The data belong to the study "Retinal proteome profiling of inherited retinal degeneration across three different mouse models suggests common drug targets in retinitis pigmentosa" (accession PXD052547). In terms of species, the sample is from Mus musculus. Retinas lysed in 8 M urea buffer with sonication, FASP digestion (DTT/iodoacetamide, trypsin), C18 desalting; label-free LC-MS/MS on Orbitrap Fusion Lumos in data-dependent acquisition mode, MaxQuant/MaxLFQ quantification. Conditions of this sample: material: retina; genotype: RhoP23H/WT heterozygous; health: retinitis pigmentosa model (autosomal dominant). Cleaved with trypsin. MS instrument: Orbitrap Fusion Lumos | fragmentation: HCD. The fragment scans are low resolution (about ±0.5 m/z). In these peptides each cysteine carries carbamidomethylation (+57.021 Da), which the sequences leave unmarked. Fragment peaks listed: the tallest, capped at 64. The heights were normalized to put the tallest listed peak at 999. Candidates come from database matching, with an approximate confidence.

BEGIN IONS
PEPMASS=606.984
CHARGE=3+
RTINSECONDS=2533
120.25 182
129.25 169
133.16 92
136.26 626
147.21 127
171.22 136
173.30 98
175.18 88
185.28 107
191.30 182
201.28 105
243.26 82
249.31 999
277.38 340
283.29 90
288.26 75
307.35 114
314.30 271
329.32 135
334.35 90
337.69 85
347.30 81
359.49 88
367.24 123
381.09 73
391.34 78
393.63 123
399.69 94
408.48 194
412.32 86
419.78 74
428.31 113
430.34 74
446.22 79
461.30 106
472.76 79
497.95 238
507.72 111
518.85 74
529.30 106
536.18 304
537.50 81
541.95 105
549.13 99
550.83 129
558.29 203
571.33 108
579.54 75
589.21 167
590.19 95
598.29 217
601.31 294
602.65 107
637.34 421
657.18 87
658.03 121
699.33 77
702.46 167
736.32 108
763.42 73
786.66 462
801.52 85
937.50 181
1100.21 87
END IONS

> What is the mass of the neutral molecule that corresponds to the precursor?
It comes to 1817.930 Da, via (m/z − 1.00728) × 3.

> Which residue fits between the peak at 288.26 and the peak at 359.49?
Observed difference: 71.23. Matching residue: alanine (A). Residue mass: 71.04.

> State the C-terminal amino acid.
Arginine (R)

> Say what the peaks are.
mz,ion
175.18,y1+ +R
288.26,y2+ +L
359.49,y3+ +A
702.46,y6+ +TEL
430.34,b4+
529.30,b5+ +V
412.32,b4-H2O+
419.78,b8-H2O++
329.32,b3+ or b6++

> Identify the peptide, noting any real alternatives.
KAETVQQACTTELALR [high, 99%]

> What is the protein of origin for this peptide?
DNA fragmentation factor subunit alpha (Dffa, O54786), residues 281 to 296.

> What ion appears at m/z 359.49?
It is y3+ at m/z 359.49: the last 3 residues (ALR), charge 1+.

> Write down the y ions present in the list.
y1, y2, y3 and y6.

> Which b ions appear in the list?
b4 and b5.